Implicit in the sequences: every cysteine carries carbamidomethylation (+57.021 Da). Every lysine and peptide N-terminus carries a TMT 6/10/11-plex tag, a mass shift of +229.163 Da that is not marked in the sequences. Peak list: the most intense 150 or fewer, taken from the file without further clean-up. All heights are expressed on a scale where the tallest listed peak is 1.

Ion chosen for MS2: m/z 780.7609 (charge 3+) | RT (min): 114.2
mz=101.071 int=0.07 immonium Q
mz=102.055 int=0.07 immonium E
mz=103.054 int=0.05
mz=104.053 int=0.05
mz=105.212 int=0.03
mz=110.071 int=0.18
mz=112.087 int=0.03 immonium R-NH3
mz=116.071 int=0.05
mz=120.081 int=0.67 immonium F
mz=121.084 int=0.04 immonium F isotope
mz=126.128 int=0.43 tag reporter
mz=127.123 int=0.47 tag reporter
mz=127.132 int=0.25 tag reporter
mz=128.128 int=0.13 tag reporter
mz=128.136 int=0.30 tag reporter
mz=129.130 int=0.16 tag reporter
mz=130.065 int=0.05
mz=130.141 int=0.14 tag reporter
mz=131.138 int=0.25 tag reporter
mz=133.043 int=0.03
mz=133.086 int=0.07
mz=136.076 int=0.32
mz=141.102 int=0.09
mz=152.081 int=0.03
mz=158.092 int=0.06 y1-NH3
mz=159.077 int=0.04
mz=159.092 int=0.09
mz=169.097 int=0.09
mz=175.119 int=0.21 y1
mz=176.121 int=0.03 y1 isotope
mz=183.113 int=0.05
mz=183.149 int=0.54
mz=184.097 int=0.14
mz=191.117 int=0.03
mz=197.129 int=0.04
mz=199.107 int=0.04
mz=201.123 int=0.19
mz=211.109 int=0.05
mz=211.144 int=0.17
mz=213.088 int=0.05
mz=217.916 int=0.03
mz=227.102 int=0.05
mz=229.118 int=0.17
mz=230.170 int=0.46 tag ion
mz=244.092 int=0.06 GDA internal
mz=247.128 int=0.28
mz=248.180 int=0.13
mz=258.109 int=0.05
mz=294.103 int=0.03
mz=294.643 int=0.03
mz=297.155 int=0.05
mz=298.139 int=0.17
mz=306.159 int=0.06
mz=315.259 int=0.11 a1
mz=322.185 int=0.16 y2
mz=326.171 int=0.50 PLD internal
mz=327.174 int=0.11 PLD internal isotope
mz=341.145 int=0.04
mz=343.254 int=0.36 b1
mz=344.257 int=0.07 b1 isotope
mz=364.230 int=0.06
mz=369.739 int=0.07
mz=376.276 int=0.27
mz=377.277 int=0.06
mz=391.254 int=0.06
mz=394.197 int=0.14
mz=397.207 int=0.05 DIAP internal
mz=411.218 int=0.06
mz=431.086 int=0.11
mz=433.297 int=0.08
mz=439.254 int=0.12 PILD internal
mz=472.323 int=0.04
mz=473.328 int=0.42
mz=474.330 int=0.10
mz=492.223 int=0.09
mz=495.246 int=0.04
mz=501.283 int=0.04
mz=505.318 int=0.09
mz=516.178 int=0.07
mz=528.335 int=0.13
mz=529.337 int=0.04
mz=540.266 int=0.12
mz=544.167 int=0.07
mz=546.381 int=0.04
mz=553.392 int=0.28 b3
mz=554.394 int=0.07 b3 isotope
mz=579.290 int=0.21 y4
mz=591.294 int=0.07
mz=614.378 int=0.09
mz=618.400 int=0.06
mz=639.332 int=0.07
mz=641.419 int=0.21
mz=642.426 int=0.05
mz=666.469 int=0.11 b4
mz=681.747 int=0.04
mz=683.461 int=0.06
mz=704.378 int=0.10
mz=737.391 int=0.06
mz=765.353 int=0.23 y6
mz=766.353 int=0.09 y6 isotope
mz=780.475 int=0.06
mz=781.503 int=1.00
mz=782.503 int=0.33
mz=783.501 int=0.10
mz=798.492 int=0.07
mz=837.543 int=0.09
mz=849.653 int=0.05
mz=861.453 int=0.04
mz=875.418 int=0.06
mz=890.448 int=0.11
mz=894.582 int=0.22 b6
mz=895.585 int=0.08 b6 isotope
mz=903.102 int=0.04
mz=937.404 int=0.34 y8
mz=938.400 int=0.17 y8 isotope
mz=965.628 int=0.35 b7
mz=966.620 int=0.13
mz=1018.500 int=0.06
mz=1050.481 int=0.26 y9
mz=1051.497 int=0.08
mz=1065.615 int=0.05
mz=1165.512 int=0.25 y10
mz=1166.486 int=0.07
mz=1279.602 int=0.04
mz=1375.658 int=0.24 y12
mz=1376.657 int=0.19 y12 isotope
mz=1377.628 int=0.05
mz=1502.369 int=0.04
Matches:
  LPILDIAPLDIGDADQEFR [almost certain]
Share of listed intensity explained: 48%
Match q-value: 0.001
Source protein: Collagen alpha-2(I) chain (COL1A2, O46392)
Protein's organism: Canis lupus
Observed mass: 2339.261 Da

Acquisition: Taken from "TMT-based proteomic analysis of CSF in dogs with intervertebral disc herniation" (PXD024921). Source species: Canis lupus familiaris. CSF proteins (35 µg) reduced, alkylated, acetone-precipitated, trypsin-digested, TMT 10-plex labelled with pooled internal standard (131); nano-LC on 50 cm PepMap C18, 120 min gradient, Q Exactive Plus positive DDA Top8. Recorded for this sample: material: cerebrospinal fluid; multiplexed groups: intervertebral disc herniation and healthy control, with pooled internal standard. Digest: trypsin. Instrument of acquisition: Q Exactive Plus.